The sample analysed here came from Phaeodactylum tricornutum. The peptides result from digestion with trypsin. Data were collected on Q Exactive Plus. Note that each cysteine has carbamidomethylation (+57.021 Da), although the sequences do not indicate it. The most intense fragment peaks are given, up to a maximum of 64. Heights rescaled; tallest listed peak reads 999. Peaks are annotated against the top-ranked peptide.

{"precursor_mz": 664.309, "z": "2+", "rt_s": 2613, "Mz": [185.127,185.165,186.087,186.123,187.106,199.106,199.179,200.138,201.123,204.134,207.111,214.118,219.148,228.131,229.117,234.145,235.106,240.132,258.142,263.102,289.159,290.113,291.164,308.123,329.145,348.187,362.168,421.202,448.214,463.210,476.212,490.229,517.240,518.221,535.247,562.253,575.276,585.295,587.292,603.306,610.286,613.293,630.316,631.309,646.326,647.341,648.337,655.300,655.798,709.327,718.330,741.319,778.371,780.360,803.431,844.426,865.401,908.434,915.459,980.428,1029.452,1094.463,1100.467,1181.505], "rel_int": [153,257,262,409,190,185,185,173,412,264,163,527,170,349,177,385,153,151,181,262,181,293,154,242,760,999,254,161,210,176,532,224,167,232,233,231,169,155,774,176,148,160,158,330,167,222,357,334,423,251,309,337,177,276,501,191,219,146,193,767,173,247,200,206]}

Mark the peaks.
234.145 y2 +SK
291.164 y3 +G
348.187 y4 +G
463.210 y5 +D
610.286 y6 +F
741.319 y7 +M
1100.467 y10 +PFD
587.292 b5
718.330 b6 +M
865.401 b7 +F
980.428 b8 +D
1094.463 b10 +GG
1181.505 b11 +S
655.300 precursor-H2O++
655.798 precursor-NH3++

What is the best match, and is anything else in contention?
{"RAPFDMFDGGSK": 0.99}

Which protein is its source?
Histidine kinase/HSP90-like ATPase domain-containing protein (PHATRDRAFT_55230, B7GES3), residues 322 to 333.

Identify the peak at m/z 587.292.
The ion b5 accounts for m/z 587.292: the first 5 residues (RAPFD), charge 1+.